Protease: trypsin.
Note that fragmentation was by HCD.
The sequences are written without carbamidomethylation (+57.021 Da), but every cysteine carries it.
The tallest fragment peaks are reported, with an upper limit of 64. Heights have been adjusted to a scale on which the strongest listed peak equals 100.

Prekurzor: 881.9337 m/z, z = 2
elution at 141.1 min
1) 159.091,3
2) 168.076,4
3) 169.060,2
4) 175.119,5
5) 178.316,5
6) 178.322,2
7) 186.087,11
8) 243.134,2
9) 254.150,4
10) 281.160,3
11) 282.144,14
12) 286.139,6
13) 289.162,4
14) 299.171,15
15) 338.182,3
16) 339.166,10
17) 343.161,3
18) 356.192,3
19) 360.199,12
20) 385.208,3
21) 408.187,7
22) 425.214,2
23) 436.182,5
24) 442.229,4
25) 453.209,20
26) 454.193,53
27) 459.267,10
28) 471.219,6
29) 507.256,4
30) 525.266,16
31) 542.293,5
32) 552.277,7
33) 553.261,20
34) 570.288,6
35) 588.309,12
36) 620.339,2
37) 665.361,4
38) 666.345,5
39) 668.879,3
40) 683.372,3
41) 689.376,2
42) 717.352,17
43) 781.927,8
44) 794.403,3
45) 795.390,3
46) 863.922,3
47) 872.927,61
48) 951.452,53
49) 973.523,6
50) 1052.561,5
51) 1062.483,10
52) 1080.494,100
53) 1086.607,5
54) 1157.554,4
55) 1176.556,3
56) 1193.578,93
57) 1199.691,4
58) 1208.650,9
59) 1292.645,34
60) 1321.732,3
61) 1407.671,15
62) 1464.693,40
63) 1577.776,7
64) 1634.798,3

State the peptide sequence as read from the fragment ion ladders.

Charge 2+ and m/z 881.9337 put the neutral mass of the precursor at 1761.853 Da.

y series, read from the C-terminus, starting from water plus a proton (19.018):
y1 175.119: +156.101 = R
y2 289.162: +114.043 = N
y3 360.199: +71.037 = A
y4 459.267: +99.068 = V
y5 588.309: +129.042 = E
y6 717.352: +129.043 = E
y8 951.452: +234.100 = a mass that would fit A + Y, or F + S, or H + P
y9 1080.494: +129.042 = E
y10 1193.578: +113.084 = L/I
y11 1292.645: +99.067 = V
y12 1407.671: +115.026 = D
y13 1464.693: +57.022 = G
y14 1577.776: +113.083 = L/I
y15 1634.798: +57.022 = G
From the last y ion to the intact peptide (MH+): 128.06 = Q

The b ladder begins at 1.007 (a proton) and is read from the N-terminus:
b2 186.087: +185.080 = a mass that would fit A + N, or G + Q
b3 299.171: +113.084 = L/I
b4 356.192: +57.021 = G
b5 471.219: +115.027 = D
b6 570.288: +99.069 = V
b7 683.372: +113.084 = L/I

From these steps alone: QGLGDVLE[234.100]EEVANR. L stands for leucine or isoleucine, which have the same mass.

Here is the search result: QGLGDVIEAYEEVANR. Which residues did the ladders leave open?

234.100 = AY (calculated 234.100)
Its calculated mass is 1761.853 Da, and the precursor gives 1761.853.

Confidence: very strong
Peak annotations: 168.076 [b2-H2O], 169.060 [b2-NH3], 175.119 [y1], 186.087 [b2], 243.134 [IE internal], 281.160 [b3-H2O], 282.144 [b3-NH3], 286.139 [LGD internal], 289.162 [y2], 299.171 [b3], 338.182 [b4-H2O], 339.166 [b4-NH3], 343.161 [GLGD internal], 356.192 [b4], 360.199 [y3], 385.208 [LGDV internal], 453.209 [b5-H2O], 454.193 [b5-NH3], 459.267 [y4], 471.219 [b5], 542.293 [a6], 552.277 [b6-H2O], 553.261 [b6-NH3], 570.288 [b6], 588.309 [y5], 665.361 [b7-H2O], 666.345 [b7-NH3], 683.372 [b7], 717.352 [y6], 794.403 [b8-H2O], 795.390 [b8-NH3], 872.927 [precursor-H2O++], 951.452 [y8], 1062.483 [y9-H2O], 1080.494 [y9], 1157.554 [b11-H2O], 1176.556 [y10-NH3], 1193.578 [y10], 1292.645 [y11], 1407.671 [y12], 1464.693 [y13], 1577.776 [y14], 1634.798 [y15]